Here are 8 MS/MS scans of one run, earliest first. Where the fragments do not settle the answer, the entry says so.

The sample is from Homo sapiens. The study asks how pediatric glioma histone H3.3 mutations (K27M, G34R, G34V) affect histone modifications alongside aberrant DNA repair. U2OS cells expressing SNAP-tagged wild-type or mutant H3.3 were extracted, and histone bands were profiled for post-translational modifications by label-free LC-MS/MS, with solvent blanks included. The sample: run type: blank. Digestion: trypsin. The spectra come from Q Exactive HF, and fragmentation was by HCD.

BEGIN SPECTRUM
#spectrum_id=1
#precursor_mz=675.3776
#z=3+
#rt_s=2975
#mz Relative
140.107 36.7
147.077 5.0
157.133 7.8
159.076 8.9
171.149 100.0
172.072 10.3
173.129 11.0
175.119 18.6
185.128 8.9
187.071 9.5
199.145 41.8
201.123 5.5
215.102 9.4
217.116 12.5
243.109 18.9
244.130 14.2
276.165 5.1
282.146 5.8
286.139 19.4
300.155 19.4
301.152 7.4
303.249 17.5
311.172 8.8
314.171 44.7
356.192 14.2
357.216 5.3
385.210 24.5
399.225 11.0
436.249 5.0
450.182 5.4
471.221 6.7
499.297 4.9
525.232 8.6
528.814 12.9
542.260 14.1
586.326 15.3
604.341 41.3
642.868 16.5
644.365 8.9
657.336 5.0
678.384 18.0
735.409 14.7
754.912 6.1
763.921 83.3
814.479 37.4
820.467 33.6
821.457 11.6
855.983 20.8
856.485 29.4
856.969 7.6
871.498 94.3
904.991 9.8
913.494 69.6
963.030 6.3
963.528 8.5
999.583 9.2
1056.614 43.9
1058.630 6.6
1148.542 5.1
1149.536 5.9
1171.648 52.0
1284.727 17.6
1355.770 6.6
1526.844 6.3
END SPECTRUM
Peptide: VVDALGNAIDGKGPIGSK(prop)TR (low)
Peak annotations:
157.133	int AL-CO
159.076	int DA-CO
171.149	a2
172.072	int GN
175.119	y1
185.128	int AL
187.071	int DA
199.145	b2
215.102	int VD
243.109	int GNA
276.165	y2
286.139	int VDA
300.155	int DAL
301.152	int DGK
314.171	b3
356.192	int ALGN
357.216	a4
385.210	b4
399.225	y7-NH3²⁺
436.249	y8²⁺
528.814	y10²⁺
586.326	y11²⁺
604.341	y5
642.868	y12²⁺
678.384	y13²⁺
735.409	y14²⁺
754.912	y15-H2O²⁺
763.921	y15²⁺
814.479	y7
820.467	y16²⁺
855.983	y17²⁺
856.485	y17²⁺ iso1
871.498	y8
904.991	y18-NH3²⁺
913.494	y18²⁺
963.030	y19²⁺
963.528	y19²⁺ iso1
999.583	y9
1056.614	y10
1171.648	y11
1284.727	y12
1355.770	y13
1526.844	y15

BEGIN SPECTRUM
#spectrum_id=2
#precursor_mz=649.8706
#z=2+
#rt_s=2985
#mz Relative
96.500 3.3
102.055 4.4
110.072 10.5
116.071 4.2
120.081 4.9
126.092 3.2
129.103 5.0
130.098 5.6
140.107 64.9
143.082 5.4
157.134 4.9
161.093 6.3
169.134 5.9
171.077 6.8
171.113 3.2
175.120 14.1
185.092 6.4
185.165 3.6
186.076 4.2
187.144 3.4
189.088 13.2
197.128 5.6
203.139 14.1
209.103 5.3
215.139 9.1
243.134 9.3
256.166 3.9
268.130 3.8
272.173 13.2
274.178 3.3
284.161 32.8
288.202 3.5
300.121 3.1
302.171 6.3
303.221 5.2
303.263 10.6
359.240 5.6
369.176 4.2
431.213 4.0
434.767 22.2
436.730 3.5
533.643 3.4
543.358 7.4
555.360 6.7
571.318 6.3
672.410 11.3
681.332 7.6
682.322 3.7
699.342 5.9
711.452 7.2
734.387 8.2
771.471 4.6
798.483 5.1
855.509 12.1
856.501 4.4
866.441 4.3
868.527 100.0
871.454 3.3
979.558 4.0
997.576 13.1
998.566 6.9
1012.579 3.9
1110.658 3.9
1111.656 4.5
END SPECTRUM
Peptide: STLEPVEK(prop)ALR (high)
Peak annotations:
102.055	E immonium
161.093	a2
169.134	int PV-CO
171.077	b2-H2O
175.120	y1
187.144	int TL-CO
189.088	b2
197.128	int PV
215.139	int TL
243.134	int LE
256.166	int K(prop)A
274.178	a3
284.161	b3-H2O
288.202	y2
302.171	b3
359.240	y3
431.213	b4
434.767	y7²⁺
543.358	y4
672.410	y5
771.471	y6
868.527	y7
979.558	y8-H2O
997.576	y8
1110.658	y9
1111.656	y9 iso1

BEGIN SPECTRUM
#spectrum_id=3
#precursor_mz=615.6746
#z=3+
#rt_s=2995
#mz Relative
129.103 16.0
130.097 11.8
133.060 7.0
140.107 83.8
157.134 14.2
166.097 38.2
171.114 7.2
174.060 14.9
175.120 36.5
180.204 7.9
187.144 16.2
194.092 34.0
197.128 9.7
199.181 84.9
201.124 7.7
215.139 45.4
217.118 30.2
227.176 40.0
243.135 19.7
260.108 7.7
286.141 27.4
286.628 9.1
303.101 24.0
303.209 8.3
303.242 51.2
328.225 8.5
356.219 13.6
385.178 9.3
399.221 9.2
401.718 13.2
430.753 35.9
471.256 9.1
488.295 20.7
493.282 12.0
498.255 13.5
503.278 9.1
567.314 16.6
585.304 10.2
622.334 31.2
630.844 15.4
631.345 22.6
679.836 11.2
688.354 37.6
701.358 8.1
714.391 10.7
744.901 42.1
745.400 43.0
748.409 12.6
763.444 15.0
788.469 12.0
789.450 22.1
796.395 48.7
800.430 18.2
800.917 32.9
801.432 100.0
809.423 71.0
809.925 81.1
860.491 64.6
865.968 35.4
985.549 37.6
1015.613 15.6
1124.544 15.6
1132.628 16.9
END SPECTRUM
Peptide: ILELDQFK(prop)GQQGQKR with an M+1 precursor (high)
Peak annotations:
175.120	y1
199.181	a2
215.139	int LE-CO
227.176	b2
243.135	int LE
303.209	y2
328.225	a3
356.219	b3
488.295	y4
493.282	y8²⁺
622.334	y10-NH3²⁺
630.844	y10²⁺
631.345	y10²⁺ iso1
679.836	y11-NH3²⁺
688.354	y11²⁺
744.901	y12²⁺
745.400	y12²⁺ iso1
800.917	y13-NH3²⁺
801.432	y7
809.423	y13²⁺
809.925	y13²⁺ iso1
865.968	y14²⁺
985.549	y8
1132.628	y9

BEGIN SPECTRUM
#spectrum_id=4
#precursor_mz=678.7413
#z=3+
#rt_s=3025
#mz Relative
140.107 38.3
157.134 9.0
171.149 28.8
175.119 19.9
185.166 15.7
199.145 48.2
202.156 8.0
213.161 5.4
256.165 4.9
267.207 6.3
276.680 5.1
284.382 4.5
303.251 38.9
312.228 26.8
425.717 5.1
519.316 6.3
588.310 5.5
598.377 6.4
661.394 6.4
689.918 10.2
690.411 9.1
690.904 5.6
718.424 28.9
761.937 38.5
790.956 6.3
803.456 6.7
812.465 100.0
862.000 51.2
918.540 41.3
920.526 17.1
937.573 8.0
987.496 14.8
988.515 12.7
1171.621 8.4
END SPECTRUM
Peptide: VVLVTSGGTK(prop)VPLEARPVR (high)
Peak annotations:
171.149	a2
175.119	y1
185.166	int VL-CO
199.145	b2
213.161	int VL
312.228	b3
598.377	y5
661.394	y11²⁺
689.918	y12²⁺
718.424	y13²⁺
761.937	y14²⁺
803.456	y15-H2O²⁺
812.465	y15²⁺
862.000	y16²⁺
918.540	y17²⁺
920.526	y8-NH3
937.573	y8

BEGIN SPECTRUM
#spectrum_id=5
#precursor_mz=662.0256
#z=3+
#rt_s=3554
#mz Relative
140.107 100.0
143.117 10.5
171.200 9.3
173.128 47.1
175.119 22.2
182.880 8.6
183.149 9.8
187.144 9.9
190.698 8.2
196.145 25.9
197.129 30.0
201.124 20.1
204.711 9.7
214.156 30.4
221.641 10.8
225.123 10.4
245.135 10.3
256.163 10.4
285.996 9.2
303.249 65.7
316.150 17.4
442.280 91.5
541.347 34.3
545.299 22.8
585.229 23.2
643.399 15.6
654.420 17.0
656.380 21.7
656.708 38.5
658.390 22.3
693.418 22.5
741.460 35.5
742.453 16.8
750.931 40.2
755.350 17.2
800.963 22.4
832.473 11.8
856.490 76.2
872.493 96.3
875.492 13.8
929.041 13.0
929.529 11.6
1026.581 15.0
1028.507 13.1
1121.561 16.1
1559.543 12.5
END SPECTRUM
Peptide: EPM(ox)QTGIK(prop)AVDSLVPIGR with an M+1 precursor (low)
Peak annotations:
175.119	y1
221.641	y4²⁺
316.150	int DSL
442.280	y4
541.347	y5
585.229	b5-H2O
654.420	y6
741.460	y7
755.350	b7-H2O
856.490	y8
1026.581	y10
1028.507	b9

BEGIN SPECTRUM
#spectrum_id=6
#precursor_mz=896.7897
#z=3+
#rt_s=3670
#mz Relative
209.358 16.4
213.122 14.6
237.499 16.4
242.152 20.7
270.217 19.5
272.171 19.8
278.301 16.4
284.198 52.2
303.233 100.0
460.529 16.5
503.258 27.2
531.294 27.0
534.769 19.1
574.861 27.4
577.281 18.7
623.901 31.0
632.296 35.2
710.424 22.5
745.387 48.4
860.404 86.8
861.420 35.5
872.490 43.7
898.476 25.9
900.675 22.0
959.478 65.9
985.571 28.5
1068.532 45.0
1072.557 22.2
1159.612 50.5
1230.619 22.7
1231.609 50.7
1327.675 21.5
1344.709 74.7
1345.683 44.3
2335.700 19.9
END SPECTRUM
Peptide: VK(prop)LQNAENDYINASLVDIEEAQR (moderate)
Peak annotations:
242.152	int LQ
284.198	b2
503.258	y4
534.769	b9²⁺
632.296	y5
710.424	b6
745.387	y6
860.404	y7
959.478	y8
1068.532	b9
1072.557	y9
1159.612	y10
1230.619	y11
1231.609	b10
1327.675	b11-NH3

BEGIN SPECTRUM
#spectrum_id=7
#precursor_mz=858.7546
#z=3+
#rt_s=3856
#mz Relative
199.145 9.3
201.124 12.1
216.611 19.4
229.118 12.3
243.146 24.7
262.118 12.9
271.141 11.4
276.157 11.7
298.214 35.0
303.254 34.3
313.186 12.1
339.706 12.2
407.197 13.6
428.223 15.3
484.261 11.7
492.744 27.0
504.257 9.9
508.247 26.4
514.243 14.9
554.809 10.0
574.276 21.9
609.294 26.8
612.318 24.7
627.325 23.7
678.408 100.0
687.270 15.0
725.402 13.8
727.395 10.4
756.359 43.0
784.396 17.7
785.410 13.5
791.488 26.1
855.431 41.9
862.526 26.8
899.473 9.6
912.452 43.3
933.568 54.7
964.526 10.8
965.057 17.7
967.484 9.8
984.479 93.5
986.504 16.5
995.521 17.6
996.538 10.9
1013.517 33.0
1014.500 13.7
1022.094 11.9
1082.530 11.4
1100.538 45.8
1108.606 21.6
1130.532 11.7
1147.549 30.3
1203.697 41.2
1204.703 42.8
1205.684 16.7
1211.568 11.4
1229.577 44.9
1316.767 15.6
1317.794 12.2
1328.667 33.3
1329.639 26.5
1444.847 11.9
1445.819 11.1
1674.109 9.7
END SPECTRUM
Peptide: IK(prop)WGDAGAEYVVESTGVFTTMEK (high)
Peak annotations:
199.145	int VV
201.124	int VE-CO
229.118	int VE
276.157	y2
298.214	b2
407.197	y3
428.223	b8²⁺
492.744	b9²⁺
508.247	y4
574.276	b10²⁺
609.294	y5
756.359	y6
784.396	b7
855.431	b8
912.452	y8
984.479	b9
1082.530	y10-H2O
1100.538	y10
1130.532	b10-NH3
1147.549	b10
1211.568	y11-H2O
1229.577	y11

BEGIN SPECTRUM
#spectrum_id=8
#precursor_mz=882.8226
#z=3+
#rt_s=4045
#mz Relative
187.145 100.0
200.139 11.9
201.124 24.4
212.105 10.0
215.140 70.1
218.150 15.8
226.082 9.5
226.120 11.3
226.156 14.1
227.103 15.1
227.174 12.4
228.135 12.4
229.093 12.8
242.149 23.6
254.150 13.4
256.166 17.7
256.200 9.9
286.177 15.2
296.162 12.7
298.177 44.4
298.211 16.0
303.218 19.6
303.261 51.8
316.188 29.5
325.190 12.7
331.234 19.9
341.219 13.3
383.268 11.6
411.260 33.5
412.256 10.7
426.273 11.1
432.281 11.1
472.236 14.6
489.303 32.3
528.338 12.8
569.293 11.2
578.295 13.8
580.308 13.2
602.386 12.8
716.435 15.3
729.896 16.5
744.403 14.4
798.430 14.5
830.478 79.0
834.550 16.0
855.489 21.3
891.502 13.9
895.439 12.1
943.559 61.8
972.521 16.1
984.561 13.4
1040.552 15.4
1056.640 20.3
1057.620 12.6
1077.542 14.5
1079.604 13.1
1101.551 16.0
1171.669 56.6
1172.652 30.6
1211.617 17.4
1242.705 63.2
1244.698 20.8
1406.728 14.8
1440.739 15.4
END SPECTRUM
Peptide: TLTIVDTGIGM(ox)TK(prop)ADLINNLGTIAK with an M+1 precursor (low); TLTLVDTGIGM(ox)TK(prop)ADLINNLGTIAK with an M+1 precursor (low)
Leucine and isoleucine cannot be told apart here.
Peak annotations (best match):
187.145	a2
200.139	y2-H2O
201.124	y2-NH3
215.140	b2
218.150	y2
227.174	int LI
228.135	int IN
229.093	int NN
256.166	int K(prop)A
286.177	int TK(prop)
298.177	b3-H2O
316.188	b3
331.234	y3
341.219	int LIN
411.260	b4-H2O
432.281	y4
489.303	y5
528.338	b5
602.386	y6
716.435	y7
830.478	y8
943.559	y9
1056.640	y10
1171.669	y11
1242.705	y12